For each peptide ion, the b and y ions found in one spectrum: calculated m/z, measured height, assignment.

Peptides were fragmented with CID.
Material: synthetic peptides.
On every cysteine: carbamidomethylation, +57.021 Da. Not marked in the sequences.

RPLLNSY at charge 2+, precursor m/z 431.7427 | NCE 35
182.0812 50 y1
254.1611 37 b2
269.1132 48 y2
297.6897 1 b5 2+
341.2057 35 b6 2+
367.2452 20 b3
383.1561 25 y3
480.3293 55 b4
496.2402 6 y4
594.3722 66 b5
609.3243 19 y5
681.4042 100 b6
706.3770 1 y6

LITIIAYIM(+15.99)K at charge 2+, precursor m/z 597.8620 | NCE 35
227.1754 21 b2
294.1482 4 y2
321.1700 1 y5 2+
328.2231 13 b3
377.7120 1 y6 2+
407.2323 12 y3
434.2541 1 y7 2+
441.3072 19 b4
484.7779 17 y8 2+
541.3199 1 y9 2+
554.3912 35 b5
570.2956 72 y4
625.4283 33 b6
641.3327 59 y5
754.4167 60 y6
788.4916 11 b7
867.5009 20 y7
901.5757 7 b8
968.5485 100 y8
1048.6111 12 b9
1081.6326 1 y9

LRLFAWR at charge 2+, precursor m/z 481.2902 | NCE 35
175.1190 27 y1
270.1924 17 b2
301.1947 1 b5 2+
346.6976 1 y5 2+
361.1983 9 y2
383.2765 4 b3
394.2343 3 b6 2+
424.7481 13 y6 2+
432.2354 18 y3
530.3449 12 b4
579.3038 40 y4
601.3820 48 b5
692.3879 100 y5
787.4614 62 b6

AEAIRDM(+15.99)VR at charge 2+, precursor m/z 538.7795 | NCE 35
175.1190 11 y1
201.0870 8 b2
271.1583 1 b5 2+
272.1241 8 b3
274.1874 3 y2
328.6718 1 b6 2+
346.6790 1 y5 2+
385.2082 2 b4
402.1895 1 b7 2+
403.2211 5 y6 2+
421.2228 37 y3
438.7396 100 y7 2+
451.7237 3 b8 2+
503.2609 4 y8 2+
536.2497 1 y4
541.3093 2 b5
656.3362 66 b6
692.3508 1 y5
803.3716 4 b7
805.4349 1 y6
876.4720 1 y7
902.4400 14 b8
1005.5146 1 y8

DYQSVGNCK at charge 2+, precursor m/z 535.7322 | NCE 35
279.0975 14 b2
289.1418 1 y5 2+
307.1435 8 y2
396.6871 26 y7 2+
407.1561 14 b3
421.1864 16 y3
478.2079 100 y4
478.2187 100 y8 2+
494.1881 13 b4
577.2762 17 y5
593.2566 20 b5
650.2780 9 b6
664.3083 58 y6
764.3210 4 b7
792.3669 31 y7
924.3516 2 b8

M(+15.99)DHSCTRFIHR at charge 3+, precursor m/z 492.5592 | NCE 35
175.1190 23 y1
213.1346 2 y3 2+
244.0839 4 b4 2+
263.0696 8 b2
286.6688 1 y4 2+
312.1779 3 y2
324.0992 4 b5 2+
374.6231 3 b6 2+
400.1285 16 b3
415.2432 12 y6 2+
425.2619 6 y3
452.6736 9 b7 2+
495.2585 2 y7 2+
526.2078 8 b8 2+
538.7745 85 y8 2+
572.3303 12 y4
582.7499 6 b9 2+
607.3040 100 y9 2+
651.2794 51 b10 2+
664.8174 38 y10 2+
728.4315 6 y5
748.2389 1 b6
829.4791 1 y6
904.3400 1 b7
989.5098 1 y7
1051.4084 1 b8
1164.4924 2 b9

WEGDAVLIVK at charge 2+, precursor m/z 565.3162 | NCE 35
246.1812 7 y2
286.2125 1 y5 2+
316.1292 27 b2
321.7311 1 y6 2+
359.2653 6 y3
373.1506 2 b3
379.2445 1 y7 2+
472.2766 13 y9 2+
472.3493 13 y4
488.1776 4 b4
559.2147 1 b5
571.4178 12 y5
642.4549 11 y6
658.2831 2 b6
757.4818 4 y7
771.3672 2 b7
814.5033 100 y8
884.4512 4 b8
943.5459 9 y9
983.5197 3 b9

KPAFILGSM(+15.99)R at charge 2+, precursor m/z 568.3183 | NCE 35
175.1190 13 y1
226.1550 24 b2
279.1759 28 b5 2+
290.1496 2 y5 2+
297.1921 7 b3
322.1544 6 y2
364.2287 10 b7 2+
407.7447 4 b8 2+
409.1864 9 y3
420.2258 14 y7 2+
444.2605 33 b4
466.2079 86 y4
481.2624 11 b9 2+
504.2708 100 y9 2+
557.3446 49 b5
579.2919 65 y5
670.4286 43 b6
692.3760 60 y6
727.4501 16 b7
814.4822 6 b8
839.4444 78 y7
910.4815 77 y8
961.5176 17 b9
1007.5342 98 y9

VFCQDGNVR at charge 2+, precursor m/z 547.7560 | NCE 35
175.1190 4 y1
223.1295 1 y4 2+
247.1441 14 b2
274.1874 5 y2
388.2303 2 y3
407.1747 22 b3
424.6876 100 y7 2+
445.2518 17 y4
498.2218 36 y8 2+
535.2333 5 b4
560.2787 20 y5
650.2603 9 b5
688.3373 33 y6
707.2817 1 b6
821.3246 2 b7
848.3679 72 y7
920.3931 5 b8
995.4363 2 y8

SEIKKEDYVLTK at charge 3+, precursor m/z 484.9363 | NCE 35
147.1128 3 y1
181.1259 1 y3 2+
217.0819 31 b2
248.1605 7 y2
312.1918 2 y5 2+
330.1660 3 b3
358.2029 4 b6 2+
361.2445 17 y3
369.7053 1 y6 2+
415.7163 26 b7 2+
434.2266 1 y7 2+
458.2609 2 b4
460.3130 13 y4
497.2480 1 b8 2+
498.2740 9 y8 2+
546.7822 5 b9 2+
562.3215 22 y9 2+
586.3559 4 b5
603.3243 6 b10 2+
618.8635 100 y10 2+
623.3763 32 y5
653.8481 9 b11 2+
683.3848 5 y11 2+
715.3985 2 b6
738.4033 7 y6
830.4254 2 b7
867.4458 5 y7
993.4888 1 b8
995.5408 12 y8
1092.5571 2 b9
1123.6357 1 y9

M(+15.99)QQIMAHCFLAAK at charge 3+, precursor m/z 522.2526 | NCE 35
147.1128 1 y1
218.1499 3 y2
275.1734 2 y5 2+
276.1013 14 b2
289.1870 4 y3
402.2711 3 y4
404.1598 12 b3
423.7182 44 y7 2+
428.6938 12 b7 2+
459.2367 35 y8 2+
508.7092 9 b8 2+
517.2439 2 b4
549.3395 8 y5
581.2990 100 y10 2+
582.2433 14 b9 2+
638.7854 6 b10 2+
645.3283 83 y11 2+
648.2844 3 b5
674.3040 9 b11 2+
709.3576 38 y12 2+
709.3702 38 y6
719.3215 5 b6
846.4291 7 y7
856.3804 1 b7
917.4662 3 y8
1048.5067 2 y9
1163.4795 1 b9
1276.5635 1 b10

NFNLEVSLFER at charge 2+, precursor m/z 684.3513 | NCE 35
262.1186 29 b2
304.1616 11 y2
326.1767 1 y5 2+
376.1616 19 b3
440.2322 1 y7 2+
451.2299 40 y3
489.2456 38 b4
496.7742 1 y8 2+
553.7957 4 y9 2+
564.3140 24 y4
618.2882 35 b5
627.3299 12 y10 2+
651.3461 96 y5
717.3566 37 b6
750.4145 68 y6
804.3887 11 b7
879.4570 100 y7
917.4727 10 b8
992.5411 45 y8
1064.5411 9 b9
1106.5841 77 y9
1193.5837 8 b10
1253.6525 1 y10

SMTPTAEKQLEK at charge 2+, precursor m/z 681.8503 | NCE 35
219.0798 3 b2
276.1554 2 y2
320.1275 7 b3
387.7214 1 y6 2+
389.2395 3 y3
417.1802 1 b4
423.2400 1 y7 2+
423.7049 1 b8 2+
473.7638 6 y8 2+
487.7342 1 b9 2+
517.2980 5 y4
518.2279 1 b5
522.2902 100 y9 2+
544.2762 1 b10 2+
572.8140 64 y10 2+
589.2650 1 b6
608.7975 1 b11 2+
638.3343 2 y11 2+
645.3930 12 y5
718.3076 2 b7
774.4356 9 y6
845.4727 12 y7
846.4026 5 b8
946.5204 8 y8
974.4612 2 b9
1043.5731 55 y9
1087.5452 4 b10
1144.6208 7 y10
1216.5878 7 b11